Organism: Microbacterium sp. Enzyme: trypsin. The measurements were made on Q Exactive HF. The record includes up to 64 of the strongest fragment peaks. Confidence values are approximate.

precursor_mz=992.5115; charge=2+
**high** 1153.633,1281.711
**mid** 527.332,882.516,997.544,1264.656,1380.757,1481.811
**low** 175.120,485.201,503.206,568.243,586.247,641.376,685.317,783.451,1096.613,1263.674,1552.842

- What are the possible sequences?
  SDAGTATVQGVDVAANPVGVR, probability 99%

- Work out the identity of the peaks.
  175.120,y1
485.201,b6-H2O
503.206,b6
527.332,y5
586.247,b7-H2O
641.376,y6
685.317,b8-H2O
783.451,y8
882.516,y9
997.544,y10
1096.613,y11
1153.633,y12
1263.674,y13-H2O
1264.656,y13-NH3
1380.757,y14
1481.811,y15
1552.842,y16

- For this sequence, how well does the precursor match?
  The calculated m/z equals 992.5083; accordingly, the error equals +3.2 ppm.

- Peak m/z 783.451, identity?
  At m/z 783.451: y8, corresponding to the last 8 residues (AANPVGVR), charge 1+.

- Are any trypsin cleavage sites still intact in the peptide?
  The peptide contains none.

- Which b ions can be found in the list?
  b6.